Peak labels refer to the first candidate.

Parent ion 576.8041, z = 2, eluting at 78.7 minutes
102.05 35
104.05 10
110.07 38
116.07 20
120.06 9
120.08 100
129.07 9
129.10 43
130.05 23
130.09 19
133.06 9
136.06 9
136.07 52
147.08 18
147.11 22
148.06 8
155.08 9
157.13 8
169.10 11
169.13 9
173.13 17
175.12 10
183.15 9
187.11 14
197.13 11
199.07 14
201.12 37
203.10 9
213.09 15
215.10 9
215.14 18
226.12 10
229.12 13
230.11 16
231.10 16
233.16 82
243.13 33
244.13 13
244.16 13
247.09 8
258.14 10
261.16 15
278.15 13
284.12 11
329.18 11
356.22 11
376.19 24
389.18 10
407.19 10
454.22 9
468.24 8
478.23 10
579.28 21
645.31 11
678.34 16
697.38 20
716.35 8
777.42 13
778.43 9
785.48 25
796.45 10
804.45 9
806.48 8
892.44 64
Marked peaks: y1 +K (147.11), y2 +M (278.15), y3 +E (407.19), y4 +A (478.23), y5 +T (579.28), y6 +V (678.34), y7 +V (777.42), y8 +D (892.44), b2 +FI (261.16), b3 +D (376.19), y1-H2O (129.10), y1-NH3 (130.09), y3-H2O (389.18), a2 (233.16), E immonium (102.05), M immonium (104.05), F immonium (120.08)
Candidate peptides:
1. FIDVVTAEMK [0.99]
Formula: C52H85N11O16S | Calculated monoisotopic mass: 1151.5896 Da | Measured neutral mass: 1151.594 Da | Specificity: one end was not made by the enzyme | Order not fixed by the main ion series: F1-I2

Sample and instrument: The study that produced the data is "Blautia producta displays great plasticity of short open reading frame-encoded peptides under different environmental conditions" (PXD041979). Source organism: Blautia producta ATCC 27340 = DSM 2950. These conditions combined YCFA or BHI medium, different pH values and supplements (yeast extract, short-chain fatty acids or LPS). Full proteomes and low-molecular-weight fractions (after acidic or basic depletion of large proteins) were analysed by bottom-up proteomics, and two conditions were also analysed by top-down proteomics. The sample: strain: DSM 2950; genome: CP039126; material: cells; time: exponential phase; medium: YCFA; extract: low-molecular-weight fraction, basic depletion (ACN/TEAB). Digestion enzyme: trypsin. Fragmentation used: HCD.